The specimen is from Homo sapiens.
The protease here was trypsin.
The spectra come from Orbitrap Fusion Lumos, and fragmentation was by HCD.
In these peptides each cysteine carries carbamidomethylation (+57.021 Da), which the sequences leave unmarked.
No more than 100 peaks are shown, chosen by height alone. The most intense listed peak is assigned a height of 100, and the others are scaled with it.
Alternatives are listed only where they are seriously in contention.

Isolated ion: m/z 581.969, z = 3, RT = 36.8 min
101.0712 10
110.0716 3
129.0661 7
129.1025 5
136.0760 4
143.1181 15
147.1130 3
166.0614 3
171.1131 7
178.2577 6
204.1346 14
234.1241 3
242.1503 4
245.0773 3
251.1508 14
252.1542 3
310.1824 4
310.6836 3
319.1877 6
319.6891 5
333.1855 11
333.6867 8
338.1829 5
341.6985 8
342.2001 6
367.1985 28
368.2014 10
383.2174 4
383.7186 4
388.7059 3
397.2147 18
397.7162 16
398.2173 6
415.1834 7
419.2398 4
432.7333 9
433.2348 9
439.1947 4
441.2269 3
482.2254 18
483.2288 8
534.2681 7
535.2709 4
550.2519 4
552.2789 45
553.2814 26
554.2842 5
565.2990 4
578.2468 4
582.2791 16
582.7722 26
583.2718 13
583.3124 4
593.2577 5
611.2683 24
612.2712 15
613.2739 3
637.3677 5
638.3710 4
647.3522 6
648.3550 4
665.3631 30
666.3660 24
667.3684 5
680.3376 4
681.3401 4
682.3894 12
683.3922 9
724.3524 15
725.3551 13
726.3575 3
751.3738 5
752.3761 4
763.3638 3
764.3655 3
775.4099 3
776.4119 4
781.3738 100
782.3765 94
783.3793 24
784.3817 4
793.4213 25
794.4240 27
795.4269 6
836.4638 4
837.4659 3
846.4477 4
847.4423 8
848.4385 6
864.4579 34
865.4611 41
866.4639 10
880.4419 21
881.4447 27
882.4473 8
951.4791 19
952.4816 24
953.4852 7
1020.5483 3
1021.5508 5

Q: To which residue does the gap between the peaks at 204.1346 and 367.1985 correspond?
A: That is a gap of 163.0639, so it matches tyrosine (Y) (residue mass 163.0633).

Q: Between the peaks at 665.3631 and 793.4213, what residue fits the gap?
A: Gap 128.0582: glutamine (Q), residue mass 128.0586.

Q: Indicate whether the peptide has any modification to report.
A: The answer is no.

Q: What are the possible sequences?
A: IHSVDLQAVGLEDYGK - very strong, 99%

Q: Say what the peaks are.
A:
y1	147.1130
y2	204.1346
y3	367.1985
y4	482.2254
y5	611.2683
y6	724.3524
y7	781.3738
y8	880.4419
y9	951.4791
b2	251.1508
b3	338.1829
b5	552.2789
b6	665.3631
b6^2	333.1855
b7	793.4213
b7^2	397.2147
b8	864.4579
b8^2	432.7333
b10	1020.5483
y1-H2O	129.1025
y5-H2O	593.2577
y7-H2O	763.3638
b4-H2O	419.2398
b5-H2O	534.2681
b6-H2O	647.3522
b7-H2O	775.4099
b8-H2O	846.4477
a6	637.3677
a8	836.4638
internal-AV-CO	143.1181
internal-AV	171.1131
internal-LQ	242.1503
internal-ED	245.0773
internal-GLED	415.1834
internal-HSVD	439.1947
imm(Q)	101.0712
imm(H)	110.0716
imm(Y)	136.0760
b2 13C	252.1542
b6^2 13C	333.6867
y3 13C	368.2014
b7^2 13C	397.7162
b7^2 13C2	398.2173
b8^2 13C	433.2348
y4 13C	483.2288
b5-H2O 13C	535.2709
b5 13C	553.2814
b5 13C2	554.2842
y5 13C	612.2712
y5 13C2	613.2739
a6 13C	638.3710
b6-H2O 13C	648.3550
b6 13C	666.3660
b6 13C2	667.3684
y6 13C	725.3551
y6 13C2	726.3575
y7-H2O 13C	764.3655
y7 13C	782.3765
y7 13C2	783.3793
y7 13C3	784.3817
a8 13C	837.4659

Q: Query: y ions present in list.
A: y1, y2, y3, y4, y5, y6, y7, y8 and y9.

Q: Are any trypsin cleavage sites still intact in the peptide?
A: It has none.

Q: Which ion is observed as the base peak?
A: m/z 781.3738, ion y7, the last 7 residues (GLEDYGK), charge 1+.

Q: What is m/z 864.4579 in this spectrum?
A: Identity of m/z 864.4579: b8 - the first 8 residues (IHSVDLQA), charge 1+.